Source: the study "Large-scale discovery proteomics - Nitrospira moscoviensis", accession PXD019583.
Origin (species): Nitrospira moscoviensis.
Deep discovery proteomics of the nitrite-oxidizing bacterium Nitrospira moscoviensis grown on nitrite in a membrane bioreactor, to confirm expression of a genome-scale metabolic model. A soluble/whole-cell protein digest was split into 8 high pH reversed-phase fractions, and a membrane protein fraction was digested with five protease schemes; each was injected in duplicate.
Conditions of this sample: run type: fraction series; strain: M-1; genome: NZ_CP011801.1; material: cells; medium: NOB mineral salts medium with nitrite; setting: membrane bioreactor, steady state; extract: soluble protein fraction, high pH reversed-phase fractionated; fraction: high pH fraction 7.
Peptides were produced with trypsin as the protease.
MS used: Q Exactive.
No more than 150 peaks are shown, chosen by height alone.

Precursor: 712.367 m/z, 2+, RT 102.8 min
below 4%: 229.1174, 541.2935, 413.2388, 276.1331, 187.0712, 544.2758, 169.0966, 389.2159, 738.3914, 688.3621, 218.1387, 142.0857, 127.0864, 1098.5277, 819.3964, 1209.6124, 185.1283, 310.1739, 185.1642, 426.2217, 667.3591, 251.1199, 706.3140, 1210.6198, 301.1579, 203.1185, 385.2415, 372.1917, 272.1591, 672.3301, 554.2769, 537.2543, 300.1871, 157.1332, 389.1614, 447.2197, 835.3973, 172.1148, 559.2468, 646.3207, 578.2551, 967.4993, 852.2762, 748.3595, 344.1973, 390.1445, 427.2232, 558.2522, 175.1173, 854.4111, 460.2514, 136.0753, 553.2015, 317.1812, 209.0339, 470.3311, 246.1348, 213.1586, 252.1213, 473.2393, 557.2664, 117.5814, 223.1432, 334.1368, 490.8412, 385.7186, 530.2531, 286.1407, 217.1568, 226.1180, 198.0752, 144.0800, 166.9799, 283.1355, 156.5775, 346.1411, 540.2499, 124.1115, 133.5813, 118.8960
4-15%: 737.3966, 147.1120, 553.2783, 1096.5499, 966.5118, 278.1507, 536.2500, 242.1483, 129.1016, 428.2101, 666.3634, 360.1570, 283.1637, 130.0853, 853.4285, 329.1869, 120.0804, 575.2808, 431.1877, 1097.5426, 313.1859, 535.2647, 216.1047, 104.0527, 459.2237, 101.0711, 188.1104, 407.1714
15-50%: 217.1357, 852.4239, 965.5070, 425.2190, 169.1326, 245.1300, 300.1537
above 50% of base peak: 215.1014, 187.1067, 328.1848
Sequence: DVLMIDALQFMK
Estimated probability: 99%
Could also be: -
Theoretical neutral mass: 1422.7251 Da | Bond coverage: 10 of 11 | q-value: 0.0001 | Source protein: Putative NADH-quinone oxidoreductase, subunit G (NITMOv2_0163, A0A0K2G6N0) | Protein's organism: Nitrospira moscoviensis | Neutral mass: 1422.719 Da | Order not fixed by the main ion series: D1-V2
Explained peaks:
Imm-Q 101.0711
Imm-M 104.0527
Imm-F 120.0804
y1-H2O+ 129.1016
y1-NH3+ 130.0853
y1+ 147.1120
internal AL-CO 157.1332
internal AL 185.1283
internal VL-CO 185.1642
internal DA 187.0712
a2+ 187.1067
a2+ 13C 188.1104
internal VL 213.1586
b2+ 215.1014
b2+ 13C 216.1047
internal LM-CO 217.1357
internal LM-CO 13C 218.1387
internal ID 229.1174
internal LQ 242.1483
internal LM 245.1300
internal LM 13C 246.1348
internal QF 276.1331
y2+ 278.1507
internal IDA 300.1537
a3+ 300.1871
internal IDA 13C 301.1579
b3-H2O+ 310.1739
internal ALQ 313.1859
b3+ 328.1848
b3+ 13C 329.1869
internal VLM 344.1973
internal MID 360.1570
internal LQF 389.2159
internal QFM 407.1714
internal IDAL 413.2388
y3+ 425.2190
y3+ 13C 426.2217
y3+ 13C2 427.2232
internal DALQ 428.2101
b4+ 459.2237
internal ALQF 460.2514
internal LMID 473.2393
y4-H2O+ 535.2647
y4-NH3+ 536.2500
y4-NH3+ 13C 537.2543
y4+ 553.2783
y4+ 13C 554.2769
y5+ 666.3634
y6+ 737.3966
y7-NH3+ 835.3973
y7+ 852.4239
y7+ 13C 853.4285
y8+ 965.5070
y8+ 13C 966.5118
y9+ 1096.5499